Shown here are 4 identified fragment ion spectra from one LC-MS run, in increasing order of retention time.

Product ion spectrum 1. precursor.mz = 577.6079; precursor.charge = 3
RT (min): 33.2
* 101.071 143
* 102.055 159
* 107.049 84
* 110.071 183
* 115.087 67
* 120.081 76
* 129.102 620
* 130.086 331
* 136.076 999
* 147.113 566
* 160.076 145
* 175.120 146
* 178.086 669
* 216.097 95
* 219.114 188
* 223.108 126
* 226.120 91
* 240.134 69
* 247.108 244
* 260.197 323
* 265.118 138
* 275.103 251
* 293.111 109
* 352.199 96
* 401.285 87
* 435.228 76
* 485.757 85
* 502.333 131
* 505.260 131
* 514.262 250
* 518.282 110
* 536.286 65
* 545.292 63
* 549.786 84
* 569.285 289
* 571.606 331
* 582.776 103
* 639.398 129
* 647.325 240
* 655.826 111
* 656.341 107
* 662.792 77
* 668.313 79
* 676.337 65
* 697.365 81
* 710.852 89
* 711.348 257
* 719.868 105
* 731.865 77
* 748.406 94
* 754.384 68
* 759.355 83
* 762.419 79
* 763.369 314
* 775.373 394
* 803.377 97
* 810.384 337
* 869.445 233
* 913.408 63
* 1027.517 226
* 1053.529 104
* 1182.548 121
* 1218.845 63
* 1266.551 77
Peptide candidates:
- (+42.01)-YSQKEDKYEEEIK	very high, 99%
Explained intensity: 58% | Bonds covered: 10 of 12 | Order taken from the database: D6-K7
Peak identities: immonium Q (101.071), immonium E (102.055), y1-H2O+ (129.102), y1-NH3+ (130.086), immonium Y (136.076), y1+ (147.113), a1+ (178.086), internal SQ (216.097), y2+ (260.197), a2+ (265.118), b2-H2O+ (275.103), b2+ (293.111), y4+ (518.282), p-H2O+++ (571.606), y9-H2O++ (582.776), y5+ (647.325), y10++ (655.826), b10-H2O++ (662.792), y11-H2O++ (710.852), y11-NH3++ (711.348), y11++ (719.868), y12++ (763.369), y6+ (810.384), y8+ (1053.529), y9+ (1182.548)

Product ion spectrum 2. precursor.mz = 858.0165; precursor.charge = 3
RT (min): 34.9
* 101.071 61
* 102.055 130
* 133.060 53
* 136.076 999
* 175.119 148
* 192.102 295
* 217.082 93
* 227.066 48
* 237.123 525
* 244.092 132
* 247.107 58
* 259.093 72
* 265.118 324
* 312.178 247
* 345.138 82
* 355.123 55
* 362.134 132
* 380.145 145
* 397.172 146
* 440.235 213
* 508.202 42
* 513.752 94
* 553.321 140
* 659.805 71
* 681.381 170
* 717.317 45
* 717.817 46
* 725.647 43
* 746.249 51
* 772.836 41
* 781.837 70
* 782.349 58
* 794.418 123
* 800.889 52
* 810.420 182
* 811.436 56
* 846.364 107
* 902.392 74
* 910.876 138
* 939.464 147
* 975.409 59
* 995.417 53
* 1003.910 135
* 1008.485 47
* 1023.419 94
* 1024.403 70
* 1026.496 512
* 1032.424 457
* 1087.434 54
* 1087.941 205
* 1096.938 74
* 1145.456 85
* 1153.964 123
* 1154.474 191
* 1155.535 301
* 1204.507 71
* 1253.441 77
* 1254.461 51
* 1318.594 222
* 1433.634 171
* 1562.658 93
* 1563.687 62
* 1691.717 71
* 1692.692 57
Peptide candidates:
- YTDQGGEEEEDYESEEQLQHR picked at isotope +1	high, 90%
Explained intensity: 84% | Bonds covered: 20 of 20 | Order taken from the database: none
Peak identities: immonium Q (101.071), immonium E (102.055), immonium Y (136.076), y1+ (175.119), internal TD (217.082), a2+ (237.123), internal DQ (244.092), b2-H2O+ (247.107), internal EE (259.093), b2+ (265.118), y2+ (312.178), internal TDQ (345.138), b3-H2O+ (362.134), b3+ (380.145), y3+ (440.235), b4+ (508.202), y8++ (513.752), y4+ (553.321), y10++ (659.805), y5+ (681.381), y11++ (717.317), y11++ isotope (717.817), y12-H2O++ (772.836), y12++ (781.837), y6+ (810.420), y13++ (846.364), y14++ (910.876), y7+ (939.464), y15++ (975.409), y16++ (1003.910), y8-H2O+ (1008.485), y17-H2O++ (1023.419), y8+ (1026.496), y17++ (1032.424), y18-H2O++ (1087.434), y18-NH3++ (1087.941), y19-NH3++ (1145.456), y19++ (1153.964), y19++ isotope (1154.474), y9+ (1155.535), y20++ (1204.507), b11+ (1253.441), y10+ (1318.594), y11+ (1433.634), y12+ (1562.658), y13+ (1691.717)

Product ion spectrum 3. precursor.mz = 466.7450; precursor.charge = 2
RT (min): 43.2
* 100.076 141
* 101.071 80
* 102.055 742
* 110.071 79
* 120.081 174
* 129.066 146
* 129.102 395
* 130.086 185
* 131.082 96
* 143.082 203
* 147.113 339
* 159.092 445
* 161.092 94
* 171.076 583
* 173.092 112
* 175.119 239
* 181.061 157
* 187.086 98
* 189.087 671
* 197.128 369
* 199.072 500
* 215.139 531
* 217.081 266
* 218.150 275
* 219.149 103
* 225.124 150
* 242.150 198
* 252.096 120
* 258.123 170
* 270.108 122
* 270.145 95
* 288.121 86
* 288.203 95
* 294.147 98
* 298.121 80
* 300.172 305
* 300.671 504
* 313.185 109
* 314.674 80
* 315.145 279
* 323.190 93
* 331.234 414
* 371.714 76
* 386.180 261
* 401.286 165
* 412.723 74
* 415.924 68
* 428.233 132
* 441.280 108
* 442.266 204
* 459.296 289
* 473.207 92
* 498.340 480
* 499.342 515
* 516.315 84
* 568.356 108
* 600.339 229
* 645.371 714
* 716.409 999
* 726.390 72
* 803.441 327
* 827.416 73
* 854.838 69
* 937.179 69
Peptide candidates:
- (+42.01)-SSAWQLAK	very high, 99%
Explained intensity: 55% | Bonds covered: 7 of 7 | Order taken from the database: none
Peak identities: immonium Q (101.071), a1+ (102.055), y1-H2O+ (129.102), y1-NH3+ (130.086), y1+ (147.113), immonium W (159.092), a2+ (189.087), b2-H2O+ (199.072), b2+ (217.081), y2+ (218.150), internal QL (242.150), internal AW (258.123), b3-H2O+ (270.108), b3+ (288.121), internal QLA (313.185), y5-NH3++ (314.674), internal WQ (315.145), y5++ (323.190), y3+ (331.234), internal AWQ (386.180), y4-H2O+ (441.280), y4-NH3+ (442.266), y4+ (459.296), y5+ (645.371), y6+ (716.409), y7+ (803.441)

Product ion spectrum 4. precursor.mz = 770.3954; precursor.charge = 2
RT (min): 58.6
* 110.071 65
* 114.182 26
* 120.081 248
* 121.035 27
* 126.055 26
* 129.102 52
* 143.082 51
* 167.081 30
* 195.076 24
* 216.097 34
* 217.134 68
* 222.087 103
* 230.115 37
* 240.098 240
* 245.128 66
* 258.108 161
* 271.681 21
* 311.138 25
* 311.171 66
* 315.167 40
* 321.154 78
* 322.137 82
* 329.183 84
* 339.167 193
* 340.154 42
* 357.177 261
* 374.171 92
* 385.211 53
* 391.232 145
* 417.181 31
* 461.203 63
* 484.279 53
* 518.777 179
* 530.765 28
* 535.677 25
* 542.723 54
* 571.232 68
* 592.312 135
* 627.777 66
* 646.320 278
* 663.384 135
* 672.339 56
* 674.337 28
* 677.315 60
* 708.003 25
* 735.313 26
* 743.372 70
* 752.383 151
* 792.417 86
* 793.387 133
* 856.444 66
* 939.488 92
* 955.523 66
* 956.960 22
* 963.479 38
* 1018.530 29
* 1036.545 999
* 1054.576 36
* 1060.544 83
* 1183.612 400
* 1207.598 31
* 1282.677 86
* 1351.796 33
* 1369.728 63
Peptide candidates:
- (+42.01)-QSVFPFESGKPFK	very high, 99%
Explained intensity: 69% | Bonds covered: 8 of 12 | Order taken from the database: S8-K10, P11-K13
Peak identities: immonium F (120.081), y1-H2O+ (129.102), a1+ (143.082), internal FP-CO (217.134), a2+ (230.115), b2-H2O+ (240.098), internal FP (245.128), b2+ (258.108), a3+ (329.183), b3-H2O+ (339.167), b3-NH3+ (340.154), b3+ (357.177), internal PFE (374.171), y3+ (391.232), internal PFES (461.203), y9++ (518.777), y10++ (592.312), internal PFESGK (646.320), y6+ (663.384), y7+ (792.417), y8+ (939.488), y9-H2O+ (1018.530), y9+ (1036.545), y10+ (1183.612), y11+ (1282.677), y12+ (1369.728)

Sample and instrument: Sample source (organism): Homo sapiens. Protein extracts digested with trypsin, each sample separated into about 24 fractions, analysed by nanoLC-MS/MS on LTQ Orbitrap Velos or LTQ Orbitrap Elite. Peptides were generated by digestion with trypsin. Dissociation method: HCD.